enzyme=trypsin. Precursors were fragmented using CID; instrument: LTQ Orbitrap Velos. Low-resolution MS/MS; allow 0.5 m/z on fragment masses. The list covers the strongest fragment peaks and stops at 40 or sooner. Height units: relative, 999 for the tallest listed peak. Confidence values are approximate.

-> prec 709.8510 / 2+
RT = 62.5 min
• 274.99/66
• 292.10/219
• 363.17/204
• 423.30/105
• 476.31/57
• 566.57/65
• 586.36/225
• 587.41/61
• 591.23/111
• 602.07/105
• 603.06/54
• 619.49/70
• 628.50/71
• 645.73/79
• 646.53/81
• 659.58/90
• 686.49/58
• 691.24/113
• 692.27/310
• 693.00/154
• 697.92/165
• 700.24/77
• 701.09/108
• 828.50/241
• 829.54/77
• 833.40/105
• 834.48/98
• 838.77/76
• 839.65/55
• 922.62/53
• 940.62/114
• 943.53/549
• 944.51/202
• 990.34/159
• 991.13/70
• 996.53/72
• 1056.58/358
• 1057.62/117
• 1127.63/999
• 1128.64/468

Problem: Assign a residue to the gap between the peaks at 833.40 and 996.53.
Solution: The two peaks differ by 163.13; this matches tyrosine (Y), residue mass 163.06.

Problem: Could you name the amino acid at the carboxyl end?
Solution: The residue is arginine (R).

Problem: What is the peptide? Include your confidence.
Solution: YQALDLEYFTR, probability 0.99

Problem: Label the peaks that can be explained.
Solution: 423.30 = y3; 586.36 = y4; 828.50 = y6; 943.53 = y7; 1056.58 = y8; 1127.63 = y9; 628.50 = y10^2; 292.10 = b2; 363.17 = b3; 476.31 = b4; 591.23 = b5; 833.40 = b7; 996.53 = b8; 619.49 = y10-H2O^2; 686.49 = b6-H2O; 701.09 = prec-H2O^2; 587.41 = y4 iso1; 829.54 = y6 iso1; 944.51 = y7 iso1; 1057.62 = y8 iso1; 1128.64 = y9 iso1

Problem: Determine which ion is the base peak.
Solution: m/z 1127.63 = y9; the last 9 residues (ALDLEYFTR), charge 1+.